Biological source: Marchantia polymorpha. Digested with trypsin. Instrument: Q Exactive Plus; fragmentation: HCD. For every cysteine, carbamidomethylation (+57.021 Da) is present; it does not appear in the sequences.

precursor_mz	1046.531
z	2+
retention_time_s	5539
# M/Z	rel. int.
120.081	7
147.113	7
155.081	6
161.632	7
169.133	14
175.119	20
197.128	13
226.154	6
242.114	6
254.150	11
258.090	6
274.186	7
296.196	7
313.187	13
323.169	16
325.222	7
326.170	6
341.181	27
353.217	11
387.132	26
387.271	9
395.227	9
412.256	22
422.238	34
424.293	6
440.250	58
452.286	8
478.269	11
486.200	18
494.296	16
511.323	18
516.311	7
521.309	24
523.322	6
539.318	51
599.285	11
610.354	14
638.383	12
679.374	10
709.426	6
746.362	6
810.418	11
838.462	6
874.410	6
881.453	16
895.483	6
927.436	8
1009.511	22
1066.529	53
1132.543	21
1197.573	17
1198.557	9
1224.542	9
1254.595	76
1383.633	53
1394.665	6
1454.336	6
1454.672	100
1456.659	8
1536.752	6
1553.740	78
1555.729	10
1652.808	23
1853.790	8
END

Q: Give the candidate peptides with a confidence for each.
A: VSGPVVVAEGMGGAAMYELVR
Estimated probability: 99%

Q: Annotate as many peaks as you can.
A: int. GP 155.08 | int. PV-CO 169.13 | y1 175.12 | int. PV 197.13 | int. SGP 242.11 | int. GPV 254.15 | y2 274.19 | int. PVV 296.20 | a4 313.19 | b4-H2O 323.17 | b4 341.18 | int. GPVV 353.22 | y3 387.27 | a5 412.26 | b5-H2O 422.24 | b5 440.25 | a6 511.32 | y4 516.31 | b6-H2O 521.31 | b6 539.32 | y11++ 599.29 | b7 638.38 | y5 679.37 | b8 709.43 | y6 810.42 | b9 838.46 | y7 881.45 | b10 895.48 | y9 1009.51 | y10 1066.53 | y11 1197.57 | y12 1254.60 | y13 1383.63 | y14 1454.67 | y15 1553.74 | y16 1652.81

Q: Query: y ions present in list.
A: y1, y2, y3, y4, y5, y6, y7, y9, y10, y11, y12, y13, y14, y15 and y16.